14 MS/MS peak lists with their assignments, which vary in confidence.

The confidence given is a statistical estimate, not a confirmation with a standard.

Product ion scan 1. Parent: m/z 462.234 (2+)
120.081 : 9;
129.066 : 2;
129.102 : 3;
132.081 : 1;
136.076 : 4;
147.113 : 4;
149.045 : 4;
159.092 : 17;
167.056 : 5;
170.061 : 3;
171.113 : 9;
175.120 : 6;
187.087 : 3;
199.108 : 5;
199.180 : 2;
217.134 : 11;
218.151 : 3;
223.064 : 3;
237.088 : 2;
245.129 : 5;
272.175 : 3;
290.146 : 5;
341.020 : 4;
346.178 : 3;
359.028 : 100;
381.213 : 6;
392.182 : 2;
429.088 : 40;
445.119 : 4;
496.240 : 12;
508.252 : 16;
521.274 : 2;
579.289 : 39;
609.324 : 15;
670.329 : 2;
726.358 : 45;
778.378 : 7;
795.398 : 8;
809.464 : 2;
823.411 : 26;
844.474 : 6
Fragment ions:
mz,ion
147.113,y1
218.151,y2
381.213,y3
496.240,y4
609.324,y5
795.398,y6
129.066,b2
129.102,y1-H2O
778.378,y6-NH3
136.076,Y immonium
159.092,W immonium
Candidates:
1. GAWIDYAK: 0.95

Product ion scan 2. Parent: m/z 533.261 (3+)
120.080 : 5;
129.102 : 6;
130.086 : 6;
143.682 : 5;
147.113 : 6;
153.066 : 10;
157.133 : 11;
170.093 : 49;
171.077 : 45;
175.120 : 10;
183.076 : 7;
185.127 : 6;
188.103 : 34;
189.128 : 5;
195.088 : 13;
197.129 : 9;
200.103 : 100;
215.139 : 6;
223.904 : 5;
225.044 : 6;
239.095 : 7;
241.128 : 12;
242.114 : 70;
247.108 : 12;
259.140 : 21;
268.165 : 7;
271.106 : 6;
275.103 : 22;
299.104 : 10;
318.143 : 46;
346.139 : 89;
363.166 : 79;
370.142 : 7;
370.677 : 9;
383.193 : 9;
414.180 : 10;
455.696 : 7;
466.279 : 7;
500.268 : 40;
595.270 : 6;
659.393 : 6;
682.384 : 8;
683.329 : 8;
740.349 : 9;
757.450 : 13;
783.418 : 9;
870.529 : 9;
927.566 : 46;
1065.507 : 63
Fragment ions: no assignments
Candidates: none found

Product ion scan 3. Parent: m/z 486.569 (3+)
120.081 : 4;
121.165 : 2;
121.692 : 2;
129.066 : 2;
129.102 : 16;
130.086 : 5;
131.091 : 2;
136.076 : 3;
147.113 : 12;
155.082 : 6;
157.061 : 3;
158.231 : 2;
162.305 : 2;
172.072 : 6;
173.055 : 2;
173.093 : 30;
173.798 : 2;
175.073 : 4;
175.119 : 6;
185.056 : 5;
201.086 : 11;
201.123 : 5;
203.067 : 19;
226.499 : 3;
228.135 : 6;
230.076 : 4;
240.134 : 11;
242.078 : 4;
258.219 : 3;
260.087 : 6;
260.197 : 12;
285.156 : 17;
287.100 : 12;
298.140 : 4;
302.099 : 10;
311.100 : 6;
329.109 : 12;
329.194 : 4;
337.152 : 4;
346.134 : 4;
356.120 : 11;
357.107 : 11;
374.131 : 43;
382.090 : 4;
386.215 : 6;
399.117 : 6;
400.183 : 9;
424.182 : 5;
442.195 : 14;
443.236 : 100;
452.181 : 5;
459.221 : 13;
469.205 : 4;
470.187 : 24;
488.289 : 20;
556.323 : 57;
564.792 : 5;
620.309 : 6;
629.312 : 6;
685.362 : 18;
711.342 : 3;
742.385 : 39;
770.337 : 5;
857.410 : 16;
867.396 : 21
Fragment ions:
mz,ion
147.113,y1
260.197,y2
488.289,y4
564.792,y10++
629.312,y11++
201.086,b2
129.102,y1-H2O
130.086,y1-NH3
620.309,y11-H2O++
173.093,a2
Candidates:
1. AEEDTTSHVPMLK: 0.75
2. none of these: 0.25

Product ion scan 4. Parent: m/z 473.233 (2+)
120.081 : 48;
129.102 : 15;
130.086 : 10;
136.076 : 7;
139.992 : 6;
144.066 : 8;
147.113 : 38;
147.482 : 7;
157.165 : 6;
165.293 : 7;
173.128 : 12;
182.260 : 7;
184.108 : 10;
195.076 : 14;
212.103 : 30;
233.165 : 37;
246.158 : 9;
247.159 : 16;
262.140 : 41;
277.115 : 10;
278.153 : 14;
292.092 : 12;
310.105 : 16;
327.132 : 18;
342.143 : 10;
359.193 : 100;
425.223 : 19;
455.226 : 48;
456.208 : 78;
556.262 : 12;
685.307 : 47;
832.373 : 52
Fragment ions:
mz,ion
147.113,y1
278.153,y2
425.223,y3
556.262,y4
685.307,y5
832.373,y6
129.102,y1-H2O
130.086,y1-NH3
233.165,a2
120.081,F immonium
Candidates:
1. LFEMFMK: 0.98
Protein match: Proline dehydrogenase (LOC113503213, A0A7E5WJN1); Organism: Trichoplusia ni

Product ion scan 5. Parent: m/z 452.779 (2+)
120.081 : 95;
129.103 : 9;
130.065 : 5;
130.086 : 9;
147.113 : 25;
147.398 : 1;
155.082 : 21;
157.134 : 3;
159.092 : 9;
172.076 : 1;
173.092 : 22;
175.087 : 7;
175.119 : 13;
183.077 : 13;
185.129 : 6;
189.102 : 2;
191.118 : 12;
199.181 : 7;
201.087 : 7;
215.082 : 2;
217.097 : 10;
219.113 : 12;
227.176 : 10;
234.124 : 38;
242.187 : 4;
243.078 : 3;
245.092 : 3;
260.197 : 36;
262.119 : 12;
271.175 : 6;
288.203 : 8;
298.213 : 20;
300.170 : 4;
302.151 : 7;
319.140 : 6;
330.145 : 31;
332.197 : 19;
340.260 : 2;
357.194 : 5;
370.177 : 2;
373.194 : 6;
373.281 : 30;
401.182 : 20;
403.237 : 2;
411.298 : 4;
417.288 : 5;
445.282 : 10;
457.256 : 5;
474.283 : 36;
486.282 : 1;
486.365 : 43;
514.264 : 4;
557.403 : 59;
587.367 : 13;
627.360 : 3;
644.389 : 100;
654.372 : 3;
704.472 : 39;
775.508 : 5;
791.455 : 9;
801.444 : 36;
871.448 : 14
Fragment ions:
mz,ion
147.113,y1
260.197,y2
373.281,y3
486.365,y4
557.403,y5
704.472,y6
775.508,y7
201.087,b2
129.103,y1-H2O
130.086,y1-NH3
242.187,y2-H2O
183.077,b2-H2O
330.145,b3-H2O
401.182,b4-H2O
514.264,b5-H2O
173.092,a2
157.134,int. AL-CO
185.129,int. AL
191.118,int. AF-CO
199.181,int. LL-CO
219.113,int. AF
227.176,int. LL
298.213,int. ALL
332.197,int. FAL
340.260,int. LLL
403.237,int. AFAL
411.298,int. ALLL
445.282,int. FALL
120.081,F immonium
Candidates:
1. EAFALLLK: 0.99
Protein match: Protein phosphatase 1 regulatory subunit 12B isoform X1 (LOC113508672, A0A7E5X556); Organism: Trichoplusia ni

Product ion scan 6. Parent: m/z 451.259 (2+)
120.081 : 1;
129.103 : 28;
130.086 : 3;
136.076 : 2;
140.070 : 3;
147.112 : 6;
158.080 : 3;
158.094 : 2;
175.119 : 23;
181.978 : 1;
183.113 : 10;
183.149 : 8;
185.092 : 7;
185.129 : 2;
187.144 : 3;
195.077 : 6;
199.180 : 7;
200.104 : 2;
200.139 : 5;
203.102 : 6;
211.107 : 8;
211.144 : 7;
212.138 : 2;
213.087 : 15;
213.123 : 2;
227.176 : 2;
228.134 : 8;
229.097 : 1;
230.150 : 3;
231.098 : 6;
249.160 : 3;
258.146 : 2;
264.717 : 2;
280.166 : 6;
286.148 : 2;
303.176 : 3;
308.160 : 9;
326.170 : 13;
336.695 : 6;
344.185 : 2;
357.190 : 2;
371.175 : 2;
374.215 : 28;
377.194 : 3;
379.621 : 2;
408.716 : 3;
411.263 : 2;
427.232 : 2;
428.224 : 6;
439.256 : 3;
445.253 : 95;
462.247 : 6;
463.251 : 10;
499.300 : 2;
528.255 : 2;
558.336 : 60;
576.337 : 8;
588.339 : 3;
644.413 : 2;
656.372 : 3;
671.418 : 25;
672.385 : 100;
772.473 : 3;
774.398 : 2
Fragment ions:
mz,ion
175.119,y1
303.176,y2
374.215,y3
445.253,y4
558.336,y5
671.418,y6
772.473,y7
231.098,b2
344.185,b3
158.094,y1-NH3
286.148,y2-NH3
357.190,y3-NH3
428.224,y4-NH3
213.087,b2-H2O
326.170,b3-H2O
439.256,b4-H2O
203.102,a2
185.129,int. LA
199.180,int. LL-CO
200.104,int. AQ
227.176,int. LL
Candidates:
1. ETLLAAQR: 0.99

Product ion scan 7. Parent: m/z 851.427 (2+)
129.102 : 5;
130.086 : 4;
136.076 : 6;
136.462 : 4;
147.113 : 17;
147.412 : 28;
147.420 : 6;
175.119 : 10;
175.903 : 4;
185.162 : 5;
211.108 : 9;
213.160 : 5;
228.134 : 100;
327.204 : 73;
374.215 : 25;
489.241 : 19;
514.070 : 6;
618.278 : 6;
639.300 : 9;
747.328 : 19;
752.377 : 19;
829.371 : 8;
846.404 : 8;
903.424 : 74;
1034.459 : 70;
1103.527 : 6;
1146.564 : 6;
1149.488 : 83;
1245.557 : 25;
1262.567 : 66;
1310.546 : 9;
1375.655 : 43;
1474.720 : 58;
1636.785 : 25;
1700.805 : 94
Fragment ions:
mz,ion
175.119,y1
374.215,y3
489.241,y4
618.278,y5
747.328,y6
846.404,y7
903.424,y8
1034.459,y9
1149.488,y10
1262.567,y11
1375.655,y12
1474.720,y13
228.134,b2
327.204,b3
829.371,y7-NH3
1245.557,y11-NH3
211.108,b2-NH3
213.160,int. VL
Candidates:
1. VQVLLDMGVEEDQAR: 0.99
Protein match: E2 ubiquitin-conjugating enzyme (LOC113503097, A0A7E5WIZ3); Organism: Trichoplusia ni

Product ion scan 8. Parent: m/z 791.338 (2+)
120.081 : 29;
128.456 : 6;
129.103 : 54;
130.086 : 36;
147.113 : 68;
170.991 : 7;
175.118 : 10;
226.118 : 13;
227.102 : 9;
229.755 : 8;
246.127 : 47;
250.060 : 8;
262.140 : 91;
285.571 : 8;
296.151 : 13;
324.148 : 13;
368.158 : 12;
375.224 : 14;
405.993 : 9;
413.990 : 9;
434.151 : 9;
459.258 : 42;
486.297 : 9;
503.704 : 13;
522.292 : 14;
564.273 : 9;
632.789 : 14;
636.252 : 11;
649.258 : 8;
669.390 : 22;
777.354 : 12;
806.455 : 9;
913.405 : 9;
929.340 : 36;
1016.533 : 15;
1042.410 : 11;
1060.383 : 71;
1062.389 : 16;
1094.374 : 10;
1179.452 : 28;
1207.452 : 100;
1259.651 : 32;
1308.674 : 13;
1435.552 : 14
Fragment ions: no assignments
Candidates: no peptide assigned

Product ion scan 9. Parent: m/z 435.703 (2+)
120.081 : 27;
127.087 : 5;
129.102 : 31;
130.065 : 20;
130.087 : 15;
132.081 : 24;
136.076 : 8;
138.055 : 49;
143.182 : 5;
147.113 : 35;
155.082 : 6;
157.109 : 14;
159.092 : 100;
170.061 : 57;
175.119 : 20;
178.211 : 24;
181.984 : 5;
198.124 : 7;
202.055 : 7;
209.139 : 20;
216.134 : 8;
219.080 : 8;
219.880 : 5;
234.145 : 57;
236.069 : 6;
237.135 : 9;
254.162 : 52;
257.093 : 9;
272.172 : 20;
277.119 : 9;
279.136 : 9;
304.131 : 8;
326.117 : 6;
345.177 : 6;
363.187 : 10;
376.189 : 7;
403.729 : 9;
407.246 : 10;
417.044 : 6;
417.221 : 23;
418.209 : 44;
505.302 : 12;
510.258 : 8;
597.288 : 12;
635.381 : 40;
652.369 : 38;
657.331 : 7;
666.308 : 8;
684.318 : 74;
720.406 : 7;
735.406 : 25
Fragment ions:
mz,ion
147.113,y1
234.145,y2
363.187,y3
510.258,y4
597.288,y5
684.318,y6
129.102,y1-H2O
130.087,y1-NH3
216.134,y2-H2O
345.177,y3-H2O
666.308,y6-H2O
120.081,F immonium
159.092,W immonium
Candidates:
1. WSSFESK: 0.98
Protein match: Alpha-mannosidase (LOC113499077, A0A7E5W3N8); Organism: Trichoplusia ni

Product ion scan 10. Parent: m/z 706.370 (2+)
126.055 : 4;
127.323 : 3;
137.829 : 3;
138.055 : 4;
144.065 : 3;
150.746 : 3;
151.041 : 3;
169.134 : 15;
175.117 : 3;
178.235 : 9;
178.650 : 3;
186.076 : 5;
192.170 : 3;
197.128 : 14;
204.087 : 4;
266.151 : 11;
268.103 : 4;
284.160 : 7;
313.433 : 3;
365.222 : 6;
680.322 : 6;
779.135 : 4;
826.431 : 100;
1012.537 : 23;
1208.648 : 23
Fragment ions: no assignments
Candidates: unknown

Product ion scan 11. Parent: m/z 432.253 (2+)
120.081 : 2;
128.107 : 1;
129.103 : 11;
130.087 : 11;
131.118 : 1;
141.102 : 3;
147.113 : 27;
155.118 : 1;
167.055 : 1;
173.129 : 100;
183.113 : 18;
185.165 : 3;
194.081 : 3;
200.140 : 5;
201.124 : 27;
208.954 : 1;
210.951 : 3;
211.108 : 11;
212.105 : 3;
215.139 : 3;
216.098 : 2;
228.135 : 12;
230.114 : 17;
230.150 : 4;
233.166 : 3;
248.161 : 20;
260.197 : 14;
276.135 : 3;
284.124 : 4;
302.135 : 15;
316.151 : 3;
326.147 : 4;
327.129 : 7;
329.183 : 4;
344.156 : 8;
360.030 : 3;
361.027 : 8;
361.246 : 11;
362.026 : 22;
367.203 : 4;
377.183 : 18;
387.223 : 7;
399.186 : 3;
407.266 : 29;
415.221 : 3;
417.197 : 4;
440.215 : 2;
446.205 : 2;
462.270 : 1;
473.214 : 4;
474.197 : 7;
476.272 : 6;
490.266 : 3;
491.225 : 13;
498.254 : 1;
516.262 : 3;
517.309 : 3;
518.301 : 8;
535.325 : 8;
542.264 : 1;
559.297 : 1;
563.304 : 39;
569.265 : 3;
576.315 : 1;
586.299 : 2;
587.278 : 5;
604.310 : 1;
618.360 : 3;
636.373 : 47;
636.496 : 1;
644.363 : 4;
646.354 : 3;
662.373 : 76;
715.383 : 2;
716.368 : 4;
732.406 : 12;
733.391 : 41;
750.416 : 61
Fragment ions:
mz,ion
147.113,y1
260.197,y2
407.266,y3
535.325,y4
636.373,y5
750.416,y6
228.135,b2
329.183,b3
604.310,b5
129.103,y1-H2O
130.087,y1-NH3
518.301,y4-NH3
618.360,y5-H2O
732.406,y6-H2O
733.391,y6-NH3
211.108,b2-NH3
440.215,b4-NH3
586.299,b5-H2O
587.278,b5-NH3
200.140,a2
576.315,a5
326.147,int. NTQ-H2O
344.156,int. NTQ
377.183,int. TQF
490.266,int. TQFL
491.225,int. NTQF
120.081,F immonium
Candidates:
1. LNTQFLK: 0.98

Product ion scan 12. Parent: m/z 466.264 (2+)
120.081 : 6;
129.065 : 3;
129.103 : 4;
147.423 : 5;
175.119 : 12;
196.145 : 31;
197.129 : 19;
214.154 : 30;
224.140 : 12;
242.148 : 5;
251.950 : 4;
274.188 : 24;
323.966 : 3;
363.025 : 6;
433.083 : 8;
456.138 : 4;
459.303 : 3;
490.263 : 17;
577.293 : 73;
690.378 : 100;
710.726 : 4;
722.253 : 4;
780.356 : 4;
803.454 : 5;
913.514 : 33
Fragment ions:
mz,ion
175.119,y1
274.188,y2
490.263,y4
577.293,y5
690.378,y6
803.454,y7
242.148,b2
224.140,b2-H2O
214.154,a2
Candidates:
1. QILSSEVR: 0.95
Protein match: BRD4-interacting chromatin-remodeling complex-associated protein isoform X1 (LOC113491872, A0A7E5V9A2); Organism: Trichoplusia ni

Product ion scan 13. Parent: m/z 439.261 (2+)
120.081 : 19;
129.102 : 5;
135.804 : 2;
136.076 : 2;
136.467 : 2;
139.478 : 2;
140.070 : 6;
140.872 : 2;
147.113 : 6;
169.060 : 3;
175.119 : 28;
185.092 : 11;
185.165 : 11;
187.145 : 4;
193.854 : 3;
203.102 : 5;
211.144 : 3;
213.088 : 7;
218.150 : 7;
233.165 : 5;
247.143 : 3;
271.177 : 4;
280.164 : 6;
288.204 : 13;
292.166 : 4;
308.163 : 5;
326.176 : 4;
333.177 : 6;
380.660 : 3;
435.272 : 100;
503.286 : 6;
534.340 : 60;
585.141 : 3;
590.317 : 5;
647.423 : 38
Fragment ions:
mz,ion
175.119,y1
288.204,y2
435.272,y3
534.340,y4
647.423,y5
590.317,b5
271.177,y2-NH3
213.088,b2-H2O
203.102,a2
247.143,int. VF
120.081,F immonium
Candidates:
1. ETLVFIR: 0.90

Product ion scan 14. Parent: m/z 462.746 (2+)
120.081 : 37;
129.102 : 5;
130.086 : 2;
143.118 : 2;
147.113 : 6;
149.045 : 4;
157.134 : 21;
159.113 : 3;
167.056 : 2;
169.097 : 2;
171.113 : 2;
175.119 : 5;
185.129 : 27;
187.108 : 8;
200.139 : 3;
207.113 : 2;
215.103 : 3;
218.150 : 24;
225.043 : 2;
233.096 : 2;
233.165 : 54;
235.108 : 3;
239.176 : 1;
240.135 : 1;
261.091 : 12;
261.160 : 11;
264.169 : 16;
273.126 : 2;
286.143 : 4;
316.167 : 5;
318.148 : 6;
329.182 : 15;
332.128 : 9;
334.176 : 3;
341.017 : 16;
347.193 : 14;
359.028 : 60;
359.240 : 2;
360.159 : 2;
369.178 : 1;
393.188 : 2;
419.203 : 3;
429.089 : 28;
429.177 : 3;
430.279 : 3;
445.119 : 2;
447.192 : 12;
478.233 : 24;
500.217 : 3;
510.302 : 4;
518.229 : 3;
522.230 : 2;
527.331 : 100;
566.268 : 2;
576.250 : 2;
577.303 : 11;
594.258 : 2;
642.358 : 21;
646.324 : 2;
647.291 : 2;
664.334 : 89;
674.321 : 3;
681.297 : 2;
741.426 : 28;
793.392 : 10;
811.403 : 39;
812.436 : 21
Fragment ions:
mz,ion
147.113,y1
218.150,y2
347.193,y3
478.233,y4
577.303,y5
664.334,y6
811.403,y7
261.160,b2
129.102,y1-H2O
130.086,y1-NH3
200.139,y2-H2O
329.182,y3-H2O
646.324,y6-H2O
793.392,y7-H2O
233.165,a2
159.113,int. SV-CO
169.097,int. SV-H2O
187.108,int. SV
207.113,int. FS-CO
233.096,int. ME-CO
235.108,int. FS
261.091,int. ME
316.167,int. FSV-H2O
318.148,int. SVM
332.128,int. MEA
334.176,int. FSV
360.159,int. VME
447.192,int. SVME
120.081,F immonium
Candidates:
1. IFSVMEAK: 0.99
Protein match: histidine--tRNA ligase (LOC113508450, A0A7E5X2A1); Organism: Trichoplusia ni

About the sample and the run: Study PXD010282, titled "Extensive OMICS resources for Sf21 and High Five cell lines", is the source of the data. Organisms in this study: Spodoptera frugiperda and Trichoplusia ni. The digesting enzyme was trypsin. Fragments with a clear isotope pattern were recalculated as singly charged ions.